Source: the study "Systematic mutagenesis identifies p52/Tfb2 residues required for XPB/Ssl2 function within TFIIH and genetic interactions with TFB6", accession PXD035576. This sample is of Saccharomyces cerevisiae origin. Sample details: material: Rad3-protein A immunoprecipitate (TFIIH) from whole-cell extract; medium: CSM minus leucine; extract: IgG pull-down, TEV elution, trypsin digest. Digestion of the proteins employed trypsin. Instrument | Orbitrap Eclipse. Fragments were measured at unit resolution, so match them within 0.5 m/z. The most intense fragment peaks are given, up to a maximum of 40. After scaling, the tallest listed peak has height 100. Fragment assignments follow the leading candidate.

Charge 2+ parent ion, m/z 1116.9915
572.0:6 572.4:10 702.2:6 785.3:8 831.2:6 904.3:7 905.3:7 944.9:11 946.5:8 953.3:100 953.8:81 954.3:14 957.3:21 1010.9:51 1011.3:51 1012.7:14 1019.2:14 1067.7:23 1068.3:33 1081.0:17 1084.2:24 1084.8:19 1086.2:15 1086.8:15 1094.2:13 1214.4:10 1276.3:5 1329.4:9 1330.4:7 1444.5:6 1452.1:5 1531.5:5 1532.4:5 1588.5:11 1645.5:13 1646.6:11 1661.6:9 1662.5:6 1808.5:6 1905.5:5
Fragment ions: y17^2 at 953.3, y18^2 at 1011.3, y9-NH3 at 1068.3, y8 at 957.3, b10 at 1019.2, y15 at 1645.5, y14 at 1588.5, y15 M+1 at 1646.6, y10 at 1214.4, y11 at 1329.4, b16 at 1661.6, y6 at 785.3, b9 at 904.3, y11 M+1 at 1330.4, b7 at 702.2, b16 M+1 at 1662.5, y12 at 1444.5, y4 at 572.0, b12 at 1276.3, y13 M+1 at 1532.4, y13 at 1531.5, y17 at 1905.5
Peptide: IVDPYGGSDDEQGDNVFMFK
Chance of being right: 99%
Elemental formula: C98H141N23O35S
Calculated mass: 2231.9681 Da
Precursor error: +0.1 ppm
Bonds covered: 11 of 19
Observed mass: 2231.968 Da
Residues whose order the peaks leave open: I1-V2, P4-Y5, E11-Q12, G13-D14, N15-V16, F17-K20